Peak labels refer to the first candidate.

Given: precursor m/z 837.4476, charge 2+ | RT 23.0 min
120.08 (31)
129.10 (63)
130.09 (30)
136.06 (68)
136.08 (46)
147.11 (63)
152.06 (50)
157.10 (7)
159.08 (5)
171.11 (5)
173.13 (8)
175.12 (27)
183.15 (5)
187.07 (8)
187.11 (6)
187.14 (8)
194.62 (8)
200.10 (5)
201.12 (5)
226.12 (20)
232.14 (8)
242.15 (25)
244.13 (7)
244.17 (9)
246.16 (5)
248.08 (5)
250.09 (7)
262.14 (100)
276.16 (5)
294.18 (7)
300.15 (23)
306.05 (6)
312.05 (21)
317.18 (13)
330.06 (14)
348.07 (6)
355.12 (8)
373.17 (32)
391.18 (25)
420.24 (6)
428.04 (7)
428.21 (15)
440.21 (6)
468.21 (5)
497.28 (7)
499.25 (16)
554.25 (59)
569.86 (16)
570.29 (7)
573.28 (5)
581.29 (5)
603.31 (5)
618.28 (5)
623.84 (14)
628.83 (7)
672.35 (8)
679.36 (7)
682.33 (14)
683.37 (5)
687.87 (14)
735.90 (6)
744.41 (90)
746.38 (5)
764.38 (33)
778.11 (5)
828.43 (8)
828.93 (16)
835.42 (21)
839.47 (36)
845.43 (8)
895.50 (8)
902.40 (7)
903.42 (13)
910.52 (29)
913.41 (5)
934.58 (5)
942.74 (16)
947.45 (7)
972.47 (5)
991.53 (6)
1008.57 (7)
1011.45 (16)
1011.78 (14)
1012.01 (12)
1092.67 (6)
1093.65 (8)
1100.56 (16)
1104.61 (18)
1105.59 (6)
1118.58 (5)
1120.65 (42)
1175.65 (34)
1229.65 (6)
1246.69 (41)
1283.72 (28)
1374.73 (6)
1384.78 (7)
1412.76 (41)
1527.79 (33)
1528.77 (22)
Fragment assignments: [(147.11, "y_1"), (262.14, "y_2"), (391.18, "y_3"), (554.25, "y_4"), (764.38, "y_6"), (835.42, "y_7"), (991.53, "y_8"), (1104.61, "y_9"), (1175.65, "y_10"), (1246.69, "y_11"), (623.84, "y_11²⁺"), (1374.73, "y_12"), (687.87, "y_12²⁺"), (744.41, "y_13²⁺"), (187.07, "b_2"), (300.15, "b_3"), (428.21, "b_4"), (499.25, "b_5"), (570.29, "b_6"), (683.37, "b_7"), (839.47, "b_8"), (420.24, "b_8²⁺"), (910.52, "b_9"), (1120.65, "b_11"), (1283.72, "b_12"), (1412.76, "b_13"), (1527.79, "b_14"), (129.10, "y_1-H2O"), (130.09, "y_1-NH3"), (244.13, "y_2-H2O"), (373.17, "y_3-H2O"), (746.38, "y_6-H2O"), (1229.65, "y_11-NH3"), (679.36, "y_12-NH3²⁺"), (735.90, "y_13-NH3²⁺"), (159.08, "a_2"), (828.43, "prec-H2O²⁺"), (828.93, "prec-NH3²⁺"), (200.10, "internal QA"), (242.15, "internal LQ"), (136.08, "imm(Y)")]
Potential peptides:
1) ADLQAALRAPIYEDK	0.99
Formula: C74H120N20O24
Monoisotopic mass: 1672.8784 Da
Intensity explained: 62%
Protein match: Trigger factor (tig, B8GX17)
Position in protein: 405-419
Neutral mass: 1672.881 Da
Residues whose order the peaks leave open: A1-D2, P10-I11

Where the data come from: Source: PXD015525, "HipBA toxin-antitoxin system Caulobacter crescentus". Sampled organism(s): Caulobacter vibrioides NA1000. Recorded for this sample: strain: NA1000; material: cells; genotype: wild type; time: exponential phase; medium: PYE; extract: SCX fraction, IMAC phosphopeptide enrichment. Cleavage enzyme: trypsin. The instrument in this experiment was Q Exactive; ions were fragmented by HCD.